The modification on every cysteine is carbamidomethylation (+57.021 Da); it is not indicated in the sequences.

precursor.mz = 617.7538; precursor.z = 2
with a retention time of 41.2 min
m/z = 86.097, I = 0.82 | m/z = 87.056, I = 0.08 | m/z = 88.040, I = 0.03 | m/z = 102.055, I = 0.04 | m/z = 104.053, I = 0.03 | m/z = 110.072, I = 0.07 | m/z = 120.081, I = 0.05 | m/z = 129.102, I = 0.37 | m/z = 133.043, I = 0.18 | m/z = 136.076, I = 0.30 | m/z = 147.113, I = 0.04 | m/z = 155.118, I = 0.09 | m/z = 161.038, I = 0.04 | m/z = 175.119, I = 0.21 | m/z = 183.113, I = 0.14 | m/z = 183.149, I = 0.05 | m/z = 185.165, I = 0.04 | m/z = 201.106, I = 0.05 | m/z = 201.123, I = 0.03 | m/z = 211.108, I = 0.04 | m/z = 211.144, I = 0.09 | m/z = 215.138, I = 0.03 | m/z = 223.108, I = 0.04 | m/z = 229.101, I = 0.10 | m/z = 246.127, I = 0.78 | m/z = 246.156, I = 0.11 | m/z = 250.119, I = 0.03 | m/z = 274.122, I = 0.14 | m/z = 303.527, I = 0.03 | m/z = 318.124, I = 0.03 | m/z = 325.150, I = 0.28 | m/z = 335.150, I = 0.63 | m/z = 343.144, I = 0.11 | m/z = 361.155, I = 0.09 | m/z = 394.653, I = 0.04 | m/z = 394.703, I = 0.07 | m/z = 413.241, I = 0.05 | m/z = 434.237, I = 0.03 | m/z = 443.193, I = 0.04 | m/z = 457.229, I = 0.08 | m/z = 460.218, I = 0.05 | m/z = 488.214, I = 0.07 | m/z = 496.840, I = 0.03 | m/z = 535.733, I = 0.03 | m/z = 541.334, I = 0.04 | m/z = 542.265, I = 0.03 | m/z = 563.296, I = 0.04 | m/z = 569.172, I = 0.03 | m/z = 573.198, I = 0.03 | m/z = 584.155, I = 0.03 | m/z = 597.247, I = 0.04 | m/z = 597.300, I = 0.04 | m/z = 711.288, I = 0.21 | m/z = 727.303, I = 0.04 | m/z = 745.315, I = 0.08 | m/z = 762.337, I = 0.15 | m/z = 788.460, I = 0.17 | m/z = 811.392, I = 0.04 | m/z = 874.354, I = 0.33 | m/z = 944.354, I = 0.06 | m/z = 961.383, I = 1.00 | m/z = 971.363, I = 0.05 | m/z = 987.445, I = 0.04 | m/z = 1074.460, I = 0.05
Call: CLSYNFDCR
Est. probability: 0.99
Close rivals: -
Elemental formula: C51H75N15O17S2
Calculated monoisotopic mass: 1233.4907 Da
Precursor error: +1.9 ppm
Share of listed intensity explained: 65%
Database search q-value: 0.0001
From protein: acetate--CoA ligase (G4VI74)
Labelled peaks: 175.119 (y1 +R) | 335.150 (y2 +C) | 597.247 (y4 +FD) | 711.288 (y5 +N) | 874.354 (y6 +Y) | 961.383 (y7 +S) | 1074.460 (y8 +L) | 274.122 (b2 +CL) | 361.155 (b3 +S) | 318.124 (y2-NH3) | 944.354 (y7-NH3) | 343.144 (b3-H2O) | 133.043 (a1) | 246.127 (a2) | 183.113 (int. LS-H2O) | 201.123 (int. LS) | 86.097 (Imm-L/I) | 87.056 (Imm-N) | 88.040 (Imm-D) | 120.081 (Imm-F) | 136.076 (Imm-Y)

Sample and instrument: The sample derives from Schistosoma mansoni. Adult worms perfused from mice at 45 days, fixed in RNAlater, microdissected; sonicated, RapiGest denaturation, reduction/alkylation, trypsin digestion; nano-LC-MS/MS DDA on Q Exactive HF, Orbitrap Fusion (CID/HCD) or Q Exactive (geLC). The sample: material: esophageal fragment; time: adult, 45 days after mouse infection. Cleaved with trypsin.